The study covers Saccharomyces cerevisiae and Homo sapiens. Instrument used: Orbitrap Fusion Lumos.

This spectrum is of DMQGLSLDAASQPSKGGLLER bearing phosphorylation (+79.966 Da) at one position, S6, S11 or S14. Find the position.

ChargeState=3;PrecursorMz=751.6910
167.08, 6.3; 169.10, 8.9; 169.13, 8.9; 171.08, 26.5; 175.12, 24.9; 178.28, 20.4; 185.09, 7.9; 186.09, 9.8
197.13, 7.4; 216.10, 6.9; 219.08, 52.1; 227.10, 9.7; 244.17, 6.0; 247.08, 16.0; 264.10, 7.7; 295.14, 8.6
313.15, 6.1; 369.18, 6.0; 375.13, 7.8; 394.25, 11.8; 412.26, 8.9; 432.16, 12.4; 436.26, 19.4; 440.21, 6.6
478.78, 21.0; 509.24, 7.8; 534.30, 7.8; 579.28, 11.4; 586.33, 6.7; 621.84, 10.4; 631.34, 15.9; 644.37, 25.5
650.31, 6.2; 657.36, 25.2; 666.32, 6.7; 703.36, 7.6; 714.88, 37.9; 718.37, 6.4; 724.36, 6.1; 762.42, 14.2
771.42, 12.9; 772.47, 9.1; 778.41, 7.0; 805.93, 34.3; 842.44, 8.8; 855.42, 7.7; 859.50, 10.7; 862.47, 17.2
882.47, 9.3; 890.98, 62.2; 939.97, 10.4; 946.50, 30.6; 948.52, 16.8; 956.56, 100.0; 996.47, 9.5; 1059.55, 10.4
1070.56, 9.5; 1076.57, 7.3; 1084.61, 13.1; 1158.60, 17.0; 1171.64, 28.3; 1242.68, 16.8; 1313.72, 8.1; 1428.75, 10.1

The site is S6: DMQGLS[Phospho]LDAASQPSKGGLLER. Judged by y13++ at 657.36, y14++ at 714.88 and y11 at 1171.64, the fit is to S6 and not to S11. Fits S6, not S14: y14++ at 714.88, y9 at 956.56 and y11 at 1171.64.

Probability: 0.99
Ion assignments: 956.56 y9, 890.98 y18-H3PO4++, 219.08 a2, 714.88 y14++, 805.93 y16-H3PO4++, 1171.64 y11, 644.37 y6, 657.36 y13++, 175.12 y1, 478.78 y9++, 862.47 y17-H3PO4++, 1242.68 y12, 247.08 b2, 762.42 y15-H2O++, 1084.61 y10, 771.42 y15++, 432.16 b4, 859.50 y8, 621.84 y12++, 939.97 y18++, 1428.75 y14, 186.09 int QG, 772.47 y7, 295.14 int SQP-H2O, 1313.72 y13, 185.09 int PS, 375.13 b3, 216.10 int SQ, 586.33 y11++, 167.08 int PS-H2O, 313.15 int SQP